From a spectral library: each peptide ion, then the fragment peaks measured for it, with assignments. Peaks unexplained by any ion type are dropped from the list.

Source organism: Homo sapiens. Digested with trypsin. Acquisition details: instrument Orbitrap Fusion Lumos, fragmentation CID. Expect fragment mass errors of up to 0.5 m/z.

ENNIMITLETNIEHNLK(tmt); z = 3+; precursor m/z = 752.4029
893.19 = 999 [y13++] / 771.05 = 772 [y11++] /
453.13 = 209 [b4-H2O] / 663.91 = 175 [y9++] /
584.17 = 170 [b5-H2O] / 698.41 = 140 [b6-NH3] /
720.35 = 124 [y10++] / 599.26 = 117 [y8++] /
340.08 = 114 [b3-H2O] / 816.26 = 89 [b7] /
471.24 = 86 [b4] / 585.08 = 76 [b5-H2O isotope] /
715.30 = 69 [b6] / 454.02 = 68 [b4-H2O isotope] /
602.20 = 53 [b5]
Match confidence: 0.99